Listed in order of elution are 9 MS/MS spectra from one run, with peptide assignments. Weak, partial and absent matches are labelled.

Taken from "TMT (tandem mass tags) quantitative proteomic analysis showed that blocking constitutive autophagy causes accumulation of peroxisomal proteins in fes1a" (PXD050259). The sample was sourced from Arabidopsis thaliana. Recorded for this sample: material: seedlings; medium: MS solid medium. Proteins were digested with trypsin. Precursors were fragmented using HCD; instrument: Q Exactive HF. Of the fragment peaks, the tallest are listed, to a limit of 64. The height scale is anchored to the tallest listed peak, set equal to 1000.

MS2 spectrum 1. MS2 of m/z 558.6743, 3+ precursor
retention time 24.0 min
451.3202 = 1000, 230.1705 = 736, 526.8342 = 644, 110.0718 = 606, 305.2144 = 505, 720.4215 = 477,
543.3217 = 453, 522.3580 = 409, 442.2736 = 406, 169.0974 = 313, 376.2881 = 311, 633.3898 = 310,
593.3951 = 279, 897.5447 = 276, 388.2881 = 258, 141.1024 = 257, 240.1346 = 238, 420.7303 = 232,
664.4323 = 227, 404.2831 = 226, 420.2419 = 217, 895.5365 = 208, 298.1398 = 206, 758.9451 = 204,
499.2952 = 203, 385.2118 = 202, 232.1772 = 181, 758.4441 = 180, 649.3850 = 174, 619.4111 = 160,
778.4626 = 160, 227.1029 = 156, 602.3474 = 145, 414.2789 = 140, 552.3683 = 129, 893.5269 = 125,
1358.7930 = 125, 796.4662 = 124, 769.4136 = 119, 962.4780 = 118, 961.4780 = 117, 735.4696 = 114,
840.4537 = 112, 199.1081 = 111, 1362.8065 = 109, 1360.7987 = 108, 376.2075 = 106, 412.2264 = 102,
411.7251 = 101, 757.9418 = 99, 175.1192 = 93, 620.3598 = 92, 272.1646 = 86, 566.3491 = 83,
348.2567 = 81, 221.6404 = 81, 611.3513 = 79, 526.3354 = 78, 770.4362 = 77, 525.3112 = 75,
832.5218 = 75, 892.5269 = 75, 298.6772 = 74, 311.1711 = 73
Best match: [+304.2071]-DTK[+304.2071]PGDK[+304.2071] as its M+1 isotope
Chance of being right: 0.65
Marked peaks:
m/z 451.3202: y1
m/z 566.3491: y2
m/z 720.4215: y4
m/z 420.2419: b1
m/z 305.2144: tag ion

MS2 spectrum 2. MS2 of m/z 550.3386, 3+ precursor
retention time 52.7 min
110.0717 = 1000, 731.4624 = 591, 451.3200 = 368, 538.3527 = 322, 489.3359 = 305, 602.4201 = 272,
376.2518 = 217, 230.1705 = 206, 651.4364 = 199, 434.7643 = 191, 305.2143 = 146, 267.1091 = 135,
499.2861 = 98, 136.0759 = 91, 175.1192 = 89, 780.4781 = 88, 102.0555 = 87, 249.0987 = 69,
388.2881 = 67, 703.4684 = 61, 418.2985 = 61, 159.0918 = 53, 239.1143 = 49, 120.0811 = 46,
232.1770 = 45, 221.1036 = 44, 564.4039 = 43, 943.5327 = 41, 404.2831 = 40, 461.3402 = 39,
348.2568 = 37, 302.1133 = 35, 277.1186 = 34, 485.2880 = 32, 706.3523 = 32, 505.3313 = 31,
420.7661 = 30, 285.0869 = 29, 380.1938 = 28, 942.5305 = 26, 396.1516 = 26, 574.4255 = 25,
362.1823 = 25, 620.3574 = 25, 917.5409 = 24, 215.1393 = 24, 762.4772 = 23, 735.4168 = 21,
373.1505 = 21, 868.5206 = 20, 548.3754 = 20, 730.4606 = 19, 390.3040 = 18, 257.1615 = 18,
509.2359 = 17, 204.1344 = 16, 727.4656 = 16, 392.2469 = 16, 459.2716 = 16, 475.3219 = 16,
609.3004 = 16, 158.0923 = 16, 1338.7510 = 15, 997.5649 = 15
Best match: [+304.2071]-AILEHEISK[+304.2071] as its M+1 isotope
Chance of being right: 0.99
Chemical formula: C62[13C]14H128N14[15N]4O21
Calculated monoisotopic mass: 1646.9853 Da
Bonds covered: 8 of 8
Taxon: Arabidopsis thaliana
Marked peaks:
m/z 451.3200: y1
m/z 538.3527: y2
m/z 651.4364: y3
m/z 780.4781: y4
m/z 917.5409: y5
m/z 459.2716: y5²⁺
m/z 376.2518: b1
m/z 489.3359: b2
m/z 602.4201: b3
m/z 731.4624: b4
m/z 868.5206: b5
m/z 434.7643: b5²⁺
m/z 997.5649: b6
m/z 499.2861: b6²⁺
m/z 348.2568: a1
m/z 461.3402: a2
m/z 574.4255: a3
m/z 703.4684: a4
m/z 239.1143: int. EH-CO
m/z 249.0987: int. EH-H2O
m/z 267.1091: int. EH
m/z 362.1823: int. LEH-H2O
m/z 380.1938: int. LEH
m/z 396.1516: int. EHE
m/z 509.2359: int. LEHE
m/z 102.0555: E immonium
m/z 110.0717: H immonium
m/z 305.2143: tag ion

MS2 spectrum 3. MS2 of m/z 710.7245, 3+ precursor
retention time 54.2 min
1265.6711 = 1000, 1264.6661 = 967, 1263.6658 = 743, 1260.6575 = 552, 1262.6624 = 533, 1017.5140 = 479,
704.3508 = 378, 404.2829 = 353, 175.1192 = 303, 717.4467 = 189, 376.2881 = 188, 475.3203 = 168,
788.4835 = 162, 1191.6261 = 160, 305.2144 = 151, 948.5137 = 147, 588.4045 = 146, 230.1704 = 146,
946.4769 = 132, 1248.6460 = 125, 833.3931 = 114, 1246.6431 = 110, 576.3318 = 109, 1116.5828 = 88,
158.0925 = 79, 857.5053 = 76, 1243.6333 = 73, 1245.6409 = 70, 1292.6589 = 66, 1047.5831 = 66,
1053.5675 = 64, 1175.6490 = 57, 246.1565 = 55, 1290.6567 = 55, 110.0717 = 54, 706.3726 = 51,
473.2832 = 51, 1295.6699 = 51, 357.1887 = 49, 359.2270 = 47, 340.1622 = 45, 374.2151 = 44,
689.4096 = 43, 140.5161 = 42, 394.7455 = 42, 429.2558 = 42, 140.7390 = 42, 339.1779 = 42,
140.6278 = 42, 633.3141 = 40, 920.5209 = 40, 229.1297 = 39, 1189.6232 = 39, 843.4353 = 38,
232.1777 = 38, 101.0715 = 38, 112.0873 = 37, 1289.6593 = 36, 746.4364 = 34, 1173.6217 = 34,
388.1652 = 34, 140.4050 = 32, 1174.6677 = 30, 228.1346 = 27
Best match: [+304.2071]-DGVLGTASAPIHTISTER as its M+1 isotope
Chance of being right: 0.65
Marked peaks:
m/z 175.1192: y1
m/z 706.3726: y6
m/z 843.4353: y7
m/z 1053.5675: y9
m/z 576.3318: b3
m/z 689.4096: b4
m/z 746.4364: b5
m/z 158.0925: y1-NH3
m/z 1264.6661: y12-H2O
m/z 110.0717: H immonium
m/z 112.0873: R-NH3 immonium
m/z 305.2144: tag ion
m/z 1265.6711: y12-H2O iso1

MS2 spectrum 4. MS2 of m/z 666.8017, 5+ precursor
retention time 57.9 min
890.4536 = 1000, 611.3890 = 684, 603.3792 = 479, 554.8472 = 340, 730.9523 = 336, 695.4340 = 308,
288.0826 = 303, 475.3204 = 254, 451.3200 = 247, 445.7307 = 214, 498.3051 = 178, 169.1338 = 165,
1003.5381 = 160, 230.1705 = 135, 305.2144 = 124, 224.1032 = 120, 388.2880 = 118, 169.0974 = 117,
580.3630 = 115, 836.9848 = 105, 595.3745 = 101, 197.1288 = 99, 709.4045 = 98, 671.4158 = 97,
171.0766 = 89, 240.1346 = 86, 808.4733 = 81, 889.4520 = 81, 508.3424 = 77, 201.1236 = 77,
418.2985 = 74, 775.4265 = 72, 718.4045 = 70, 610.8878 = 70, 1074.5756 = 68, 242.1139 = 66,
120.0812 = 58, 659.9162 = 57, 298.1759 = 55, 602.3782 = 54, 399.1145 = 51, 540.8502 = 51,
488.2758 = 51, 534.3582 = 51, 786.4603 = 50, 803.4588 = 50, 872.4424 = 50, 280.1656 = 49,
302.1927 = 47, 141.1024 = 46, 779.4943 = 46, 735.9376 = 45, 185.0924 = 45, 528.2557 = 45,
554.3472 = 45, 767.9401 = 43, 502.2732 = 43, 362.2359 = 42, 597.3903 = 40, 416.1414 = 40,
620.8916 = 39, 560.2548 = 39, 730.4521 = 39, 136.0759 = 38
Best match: [+304.2071]-K[+304.2071]EEILPAAPVTTETK[+304.2071]VEEK[+304.2071] as its M+1 isotope
Chance of being right: 0.99
Chemical formula: C125[13C]28H258N26[15N]8O45
Calculated monoisotopic mass: 3327.9647 Da
Bonds covered: 15 of 18
Marked peaks:
m/z 451.3200: y1
m/z 580.3630: y2
m/z 709.4045: y3
m/z 808.4733: y4
m/z 620.8916: y5²⁺
m/z 671.4158: y6²⁺
m/z 735.9376: y7²⁺
m/z 786.4603: y8²⁺
m/z 836.9848: y9²⁺
m/z 498.3051: b3²⁺
m/z 554.8472: b4²⁺
m/z 611.3890: b5²⁺
m/z 659.9162: b6²⁺
m/z 695.4340: b7²⁺
m/z 730.9523: b8²⁺
m/z 602.3782: b5-H2O²⁺
m/z 240.1346: int. PAA
m/z 280.1656: int. PVT-H2O
m/z 298.1759: int. PVT
m/z 305.2144: tag ion

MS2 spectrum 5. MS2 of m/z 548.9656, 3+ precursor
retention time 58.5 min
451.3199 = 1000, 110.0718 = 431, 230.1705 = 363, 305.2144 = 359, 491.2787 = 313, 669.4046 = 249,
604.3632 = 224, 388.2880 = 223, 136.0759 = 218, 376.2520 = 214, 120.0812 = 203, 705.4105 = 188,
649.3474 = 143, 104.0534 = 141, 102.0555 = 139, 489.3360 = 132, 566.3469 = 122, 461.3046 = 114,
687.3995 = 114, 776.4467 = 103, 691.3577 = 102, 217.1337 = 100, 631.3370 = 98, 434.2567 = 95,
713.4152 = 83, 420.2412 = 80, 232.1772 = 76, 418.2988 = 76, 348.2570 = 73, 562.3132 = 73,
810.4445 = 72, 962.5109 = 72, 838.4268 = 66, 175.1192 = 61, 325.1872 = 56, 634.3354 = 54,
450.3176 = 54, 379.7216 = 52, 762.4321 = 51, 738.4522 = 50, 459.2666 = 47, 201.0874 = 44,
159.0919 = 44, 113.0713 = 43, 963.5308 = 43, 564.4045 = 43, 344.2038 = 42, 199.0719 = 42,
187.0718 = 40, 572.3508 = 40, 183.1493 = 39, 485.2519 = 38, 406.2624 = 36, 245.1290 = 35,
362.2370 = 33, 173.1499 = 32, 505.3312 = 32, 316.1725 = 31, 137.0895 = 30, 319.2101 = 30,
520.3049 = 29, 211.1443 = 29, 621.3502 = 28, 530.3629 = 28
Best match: [+304.2071]-DVDGFHPLNIGR as its M+1 isotope
Chance of being right: 0.90
Chemical formula: C67[13C]7H115N19[15N]2O21
Calculated monoisotopic mass: 1642.8752 Da
Bonds covered: 8 of 11
Marked peaks:
m/z 175.1192: y1
m/z 459.2666: y4
m/z 572.3508: y5
m/z 669.4046: y6
m/z 420.2412: b1
m/z 634.3354: b3
m/z 691.3577: b4
m/z 838.4268: b5
m/z 110.0718: H immonium
m/z 120.0812: F immonium
m/z 305.2144: tag ion

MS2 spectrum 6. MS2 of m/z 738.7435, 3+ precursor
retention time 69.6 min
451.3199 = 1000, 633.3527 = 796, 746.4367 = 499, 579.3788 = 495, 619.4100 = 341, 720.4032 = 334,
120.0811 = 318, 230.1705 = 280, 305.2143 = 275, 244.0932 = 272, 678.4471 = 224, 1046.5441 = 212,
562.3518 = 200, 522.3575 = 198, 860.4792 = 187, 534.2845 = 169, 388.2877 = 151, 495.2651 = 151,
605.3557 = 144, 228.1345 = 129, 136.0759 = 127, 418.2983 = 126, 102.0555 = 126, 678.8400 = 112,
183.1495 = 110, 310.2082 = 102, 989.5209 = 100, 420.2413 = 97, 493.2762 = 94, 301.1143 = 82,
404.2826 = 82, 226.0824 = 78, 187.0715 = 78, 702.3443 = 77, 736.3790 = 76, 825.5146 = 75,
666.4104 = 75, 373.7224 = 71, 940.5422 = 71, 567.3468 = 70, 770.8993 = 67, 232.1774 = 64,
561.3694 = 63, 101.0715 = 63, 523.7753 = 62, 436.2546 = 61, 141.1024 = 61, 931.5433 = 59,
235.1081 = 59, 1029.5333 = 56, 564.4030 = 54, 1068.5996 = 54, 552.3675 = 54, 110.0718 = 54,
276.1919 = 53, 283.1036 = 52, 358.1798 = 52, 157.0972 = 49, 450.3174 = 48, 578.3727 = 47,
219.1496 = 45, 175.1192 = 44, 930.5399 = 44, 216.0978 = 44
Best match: [+304.2071]-DGGVLNEGVGADFVQK[+304.2071] as its M+1 isotope
Chance of being right: 0.99
Chemical formula: C85[13C]14H159N21[15N]4O31
Calculated monoisotopic mass: 2212.1985 Da
Bonds covered: 13 of 15
Marked peaks:
m/z 451.3199: y1
m/z 579.3788: y2
m/z 678.4471: y3
m/z 825.5146: y4
m/z 940.5422: y5
m/z 1068.5996: y7
m/z 420.2413: b1
m/z 534.2845: b3
m/z 633.3527: b4
m/z 746.4367: b5
m/z 860.4792: b6
m/z 989.5209: b7
m/z 1046.5441: b8
m/z 561.3694: y2-H2O
m/z 562.3518: y2-NH3
m/z 605.3557: a4
m/z 157.0972: int. GV
m/z 187.0715: int. EG
m/z 216.0978: int. NE-CO
m/z 226.0824: int. NE-H2O
m/z 228.1345: int. LN
m/z 244.0932: int. NE
m/z 283.1036: int. NEG-H2O
m/z 301.1143: int. NEG
m/z 101.0715: Q immonium
m/z 102.0555: E immonium
m/z 120.0811: F immonium
m/z 305.2143: tag ion

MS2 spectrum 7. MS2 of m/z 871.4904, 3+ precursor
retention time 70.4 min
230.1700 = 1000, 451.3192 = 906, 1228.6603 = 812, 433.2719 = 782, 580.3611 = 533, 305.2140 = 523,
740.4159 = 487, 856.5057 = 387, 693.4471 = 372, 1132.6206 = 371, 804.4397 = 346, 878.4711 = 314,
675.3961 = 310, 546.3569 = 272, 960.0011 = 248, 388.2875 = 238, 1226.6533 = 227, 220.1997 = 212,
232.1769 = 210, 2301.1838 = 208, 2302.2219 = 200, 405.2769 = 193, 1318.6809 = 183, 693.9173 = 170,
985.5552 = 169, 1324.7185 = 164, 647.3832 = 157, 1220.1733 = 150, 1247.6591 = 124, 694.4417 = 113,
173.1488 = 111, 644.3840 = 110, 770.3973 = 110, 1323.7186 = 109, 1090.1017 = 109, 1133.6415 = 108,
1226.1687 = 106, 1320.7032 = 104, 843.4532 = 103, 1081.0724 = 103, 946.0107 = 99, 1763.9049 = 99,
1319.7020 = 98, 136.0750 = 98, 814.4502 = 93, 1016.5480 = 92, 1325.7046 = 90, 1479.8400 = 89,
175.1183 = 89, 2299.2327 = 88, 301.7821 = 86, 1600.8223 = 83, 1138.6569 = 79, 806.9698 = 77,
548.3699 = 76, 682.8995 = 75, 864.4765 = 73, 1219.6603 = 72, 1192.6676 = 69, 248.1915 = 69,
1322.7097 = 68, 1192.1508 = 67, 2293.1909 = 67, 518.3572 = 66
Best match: [+304.2071]-QIEEGK[+304.2071]ADFEYLEK[+304.2071] as its M+1 isotope
Chance of being right: 0.99
Chemical formula: C100[13C]21H190N20[15N]6O36
Calculated monoisotopic mass: 2610.4363 Da
Bonds covered: 12 of 13
Marked peaks:
m/z 451.3192: y1
m/z 580.3611: y2
m/z 693.4471: y3
m/z 856.5057: y4
m/z 985.5552: y5
m/z 1132.6206: y6
m/z 1247.6591: y7
m/z 1318.6809: y8
m/z 1090.1017: y13²⁺
m/z 433.2719: b1
m/z 546.3569: b2
m/z 675.3961: b3
m/z 804.4397: b4
m/z 647.3832: b6²⁺
m/z 682.8995: b7²⁺
m/z 1479.8400: b8
m/z 740.4159: b8²⁺
m/z 878.4711: b10²⁺
m/z 960.0011: b11²⁺
m/z 1016.5480: b12²⁺
m/z 1081.0724: b13²⁺
m/z 843.4532: b5-H2O
m/z 405.2769: a1
m/z 518.3572: a2
m/z 136.0750: Y immonium
m/z 305.2140: tag ion

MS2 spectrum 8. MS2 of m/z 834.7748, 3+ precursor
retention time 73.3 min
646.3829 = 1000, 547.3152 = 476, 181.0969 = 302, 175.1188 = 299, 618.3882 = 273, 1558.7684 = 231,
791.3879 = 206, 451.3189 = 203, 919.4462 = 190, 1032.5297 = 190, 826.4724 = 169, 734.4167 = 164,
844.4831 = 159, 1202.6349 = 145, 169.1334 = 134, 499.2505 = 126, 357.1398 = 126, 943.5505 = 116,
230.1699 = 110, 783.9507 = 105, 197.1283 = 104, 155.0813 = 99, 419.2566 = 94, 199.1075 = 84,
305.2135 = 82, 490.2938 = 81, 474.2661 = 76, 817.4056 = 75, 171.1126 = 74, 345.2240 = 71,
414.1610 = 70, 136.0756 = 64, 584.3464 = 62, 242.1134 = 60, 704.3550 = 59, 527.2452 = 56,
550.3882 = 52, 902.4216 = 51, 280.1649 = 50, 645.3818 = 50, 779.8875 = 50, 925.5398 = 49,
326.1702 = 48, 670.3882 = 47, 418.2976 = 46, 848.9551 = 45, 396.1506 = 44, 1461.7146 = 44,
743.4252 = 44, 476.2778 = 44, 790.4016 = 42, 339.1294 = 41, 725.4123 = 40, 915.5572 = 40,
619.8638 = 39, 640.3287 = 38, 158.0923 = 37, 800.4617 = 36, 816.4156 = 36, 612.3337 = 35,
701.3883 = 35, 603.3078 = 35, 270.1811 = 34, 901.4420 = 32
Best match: [+304.2071]-NAGVPTVPGSDGLLQSTEEAVR as its M+1 isotope
Chance of being right: 0.99
Chemical formula: C100[13C]7H178N28[15N]2O38
Calculated monoisotopic mass: 2500.3094 Da
Bonds covered: 16 of 21
Marked peaks:
m/z 175.1188: y1
m/z 345.2240: y3
m/z 474.2661: y4
m/z 603.3078: y5
m/z 704.3550: y6
m/z 791.3879: y7
m/z 919.4462: y8
m/z 1032.5297: y9
m/z 1202.6349: y11
m/z 1461.7146: y14
m/z 1558.7684: y15
m/z 779.8875: y15²⁺
m/z 419.2566: b1
m/z 490.2938: b2
m/z 547.3152: b3
m/z 646.3829: b4
m/z 844.4831: b6
m/z 943.5505: b7
m/z 158.0923: y1-NH3
m/z 901.4420: y8-H2O
m/z 902.4216: y8-NH3
m/z 826.4724: b6-H2O
m/z 925.5398: b7-H2O
m/z 618.3882: a4
m/z 915.5572: a7
m/z 155.0813: int. PG
m/z 169.1334: int. VP-CO
m/z 171.1126: int. GL
m/z 181.0969: int. PT-H2O
m/z 197.1283: int. VP
m/z 199.1075: int. PT
m/z 242.1134: int. PGS
m/z 357.1398: int. PGSD
m/z 414.1610: int. PGSDG
m/z 527.2452: int. PGSDGL
m/z 305.2135: tag ion

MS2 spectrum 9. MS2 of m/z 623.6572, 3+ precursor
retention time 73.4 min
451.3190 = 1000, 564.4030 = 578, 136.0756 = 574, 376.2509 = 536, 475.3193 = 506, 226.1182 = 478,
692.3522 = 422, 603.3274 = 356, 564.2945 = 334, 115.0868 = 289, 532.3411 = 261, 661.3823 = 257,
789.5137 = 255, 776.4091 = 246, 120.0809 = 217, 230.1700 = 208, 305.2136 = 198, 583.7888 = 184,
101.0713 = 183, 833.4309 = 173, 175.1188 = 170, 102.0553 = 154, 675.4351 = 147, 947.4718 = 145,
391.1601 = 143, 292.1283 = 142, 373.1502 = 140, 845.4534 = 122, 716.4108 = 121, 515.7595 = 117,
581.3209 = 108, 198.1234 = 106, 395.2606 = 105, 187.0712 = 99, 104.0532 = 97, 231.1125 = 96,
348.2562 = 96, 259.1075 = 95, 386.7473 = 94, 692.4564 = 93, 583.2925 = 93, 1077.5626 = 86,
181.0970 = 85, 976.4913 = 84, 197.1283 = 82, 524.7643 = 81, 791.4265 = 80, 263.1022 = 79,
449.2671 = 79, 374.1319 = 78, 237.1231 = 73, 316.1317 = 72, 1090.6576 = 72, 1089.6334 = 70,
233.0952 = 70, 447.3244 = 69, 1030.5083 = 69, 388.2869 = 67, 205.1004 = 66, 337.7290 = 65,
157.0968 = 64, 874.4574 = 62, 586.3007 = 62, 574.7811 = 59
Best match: [+304.2071]-SGDQVTMELPMSIR as its M+1 isotope
Chance of being right: 0.99
Chemical formula: C72[13C]7H135N19[15N]2O26S2
Calculated monoisotopic mass: 1866.9504 Da
Bonds covered: 9 of 13
Marked peaks:
m/z 175.1188: y1
m/z 603.3274: y5
m/z 716.4108: y6
m/z 845.4534: y7
m/z 976.4913: y8
m/z 449.2671: b2
m/z 564.2945: b3
m/z 692.3522: b4
m/z 791.4265: b5
m/z 586.3007: y5-NH3
m/z 874.4574: b6-H2O
m/z 101.0713: Q immonium
m/z 102.0553: E immonium
m/z 104.0532: M immonium
m/z 305.2136: tag ion